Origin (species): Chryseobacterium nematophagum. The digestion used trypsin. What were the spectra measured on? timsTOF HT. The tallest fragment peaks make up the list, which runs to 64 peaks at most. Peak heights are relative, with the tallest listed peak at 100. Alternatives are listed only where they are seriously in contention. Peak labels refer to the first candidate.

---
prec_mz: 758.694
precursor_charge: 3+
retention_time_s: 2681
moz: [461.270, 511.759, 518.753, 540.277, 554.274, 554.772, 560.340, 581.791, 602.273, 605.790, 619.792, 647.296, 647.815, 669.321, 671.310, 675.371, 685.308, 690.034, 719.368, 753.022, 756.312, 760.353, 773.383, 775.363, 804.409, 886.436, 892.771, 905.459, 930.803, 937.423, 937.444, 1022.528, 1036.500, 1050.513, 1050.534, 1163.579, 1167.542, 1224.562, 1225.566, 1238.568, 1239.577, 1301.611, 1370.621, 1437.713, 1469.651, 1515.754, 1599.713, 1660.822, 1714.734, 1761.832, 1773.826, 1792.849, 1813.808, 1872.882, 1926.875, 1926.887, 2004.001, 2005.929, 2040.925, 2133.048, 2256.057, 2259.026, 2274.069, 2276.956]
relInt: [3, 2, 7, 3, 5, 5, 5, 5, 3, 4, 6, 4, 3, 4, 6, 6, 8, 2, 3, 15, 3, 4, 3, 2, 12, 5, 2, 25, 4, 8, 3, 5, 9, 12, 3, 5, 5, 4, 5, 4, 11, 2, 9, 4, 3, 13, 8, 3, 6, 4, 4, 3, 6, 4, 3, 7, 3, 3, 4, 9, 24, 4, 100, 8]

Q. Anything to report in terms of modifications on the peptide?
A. Nope.

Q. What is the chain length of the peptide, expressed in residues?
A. Residue count: 20.

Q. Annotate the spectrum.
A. {"461.270": "y(4)", "560.340": "y(5)", "675.371": "y(6)", "804.409": "y(7)", "905.459": "y(8)", "1036.500": "y(9)", "518.753": "y(9)^2", "1167.542": "y(10)", "1224.562": "y(11)", "669.321": "y(12)^2", "937.423": "b(8)", "1050.513": "b(9)", "554.274": "b(10)^2", "1238.568": "b(11)", "619.792": "b(11)^2", "685.308": "b(12)^2", "1599.713": "b(14)", "1714.734": "b(15)", "1813.808": "b(16)", "1926.887": "b(17)", "2040.925": "b(18)", "753.022": "precursor-17^3", "2274.069": "precursor", "554.772": "b(10)^2 iso1", "1225.566": "y(11) iso1"}

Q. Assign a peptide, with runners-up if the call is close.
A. {"KGDKTDEYLGMMTEDVLNSK": 0.99}